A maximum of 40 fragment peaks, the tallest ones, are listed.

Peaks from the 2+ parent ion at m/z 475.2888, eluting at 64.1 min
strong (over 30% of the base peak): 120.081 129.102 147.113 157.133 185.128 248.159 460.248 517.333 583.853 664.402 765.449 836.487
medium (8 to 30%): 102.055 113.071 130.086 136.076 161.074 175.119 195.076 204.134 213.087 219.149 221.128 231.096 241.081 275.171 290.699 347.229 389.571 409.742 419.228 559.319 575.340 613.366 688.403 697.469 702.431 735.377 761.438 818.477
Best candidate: LATFGIVTK
Est. probability: 99%
Error: -1.4 ppm
Explained intensity: 58%
Bonds covered: 7 of 8
Protein: Phenylalanine--tRNA ligase beta subunit (pheT, A0A6N2S8Z9)
Residues: 682-690
Organism: Bacteroides intestinalis
Precursor neutral mass: 948.563 Da
Residues the ladder does not order: G5-I6
Annotated peaks:
y7	765.45
a2	157.13
immonium F	120.08
b2	185.13
y5	517.33
y8	836.49
y6	664.40
y1-18	129.10
y2	248.16
y1	147.11
y8-18^2	409.74
y3	347.23
y8-18	818.48
y1-17	130.09
internal TFGI	419.23

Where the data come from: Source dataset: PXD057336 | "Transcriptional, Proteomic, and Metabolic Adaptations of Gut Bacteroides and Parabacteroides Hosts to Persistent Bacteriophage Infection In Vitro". Cleavage enzyme: trypsin. The spectra come from Orbitrap Exploris 480, and fragmentation was by HCD.